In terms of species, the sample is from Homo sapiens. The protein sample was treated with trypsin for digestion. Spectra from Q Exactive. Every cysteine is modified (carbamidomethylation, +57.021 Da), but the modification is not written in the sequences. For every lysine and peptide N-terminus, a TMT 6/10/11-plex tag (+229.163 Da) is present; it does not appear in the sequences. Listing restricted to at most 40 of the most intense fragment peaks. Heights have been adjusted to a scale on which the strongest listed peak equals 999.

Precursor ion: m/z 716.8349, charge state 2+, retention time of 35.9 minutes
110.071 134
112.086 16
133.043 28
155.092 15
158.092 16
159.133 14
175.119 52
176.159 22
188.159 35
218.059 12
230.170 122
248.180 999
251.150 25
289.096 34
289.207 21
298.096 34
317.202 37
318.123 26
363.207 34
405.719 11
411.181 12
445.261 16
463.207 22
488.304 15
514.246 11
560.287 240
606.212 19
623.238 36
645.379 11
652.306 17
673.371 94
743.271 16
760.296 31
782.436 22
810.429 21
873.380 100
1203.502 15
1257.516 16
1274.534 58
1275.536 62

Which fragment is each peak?
| m/z | ion |
|---|---|
| 110.071 | imm. H |
| 112.086 | imm. R-NH3 |
| 133.043 | imm. C(cam) |
| 158.092 | y1-NH3 |
| 175.119 | y1 |
| 230.170 | tag ion |
| 289.096 | int CGA |
| 289.207 | a1 |
| 317.202 | b1 |
| 318.123 | y2-NH3 |
| 405.719 | b5++ |
| 411.181 | int LHC |
| 445.261 | b2 |
| 463.207 | y4 |
| 514.246 | b7++ |
| 560.287 | b3 |
| 606.212 | y5-NH3 |
| 623.238 | y5 |
| 645.379 | a4 |
| 673.371 | b4 |
| 743.271 | y6-NH3 |
| 760.296 | y6 |
| 782.436 | a5 |
| 810.429 | b5 |
| 873.380 | y7 |

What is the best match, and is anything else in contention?
* SQDLHCGACR (99%)

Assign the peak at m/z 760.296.
m/z 760.296: y6, the last 6 residues (HCGACR), charge 1+.

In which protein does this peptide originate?
Protein canopy homolog 2 (CNPY2, Q9Y2B0), residues 23 to 32.

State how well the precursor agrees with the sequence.
That is an error of +0.2 ppm, since the calculated m/z is 716.8348.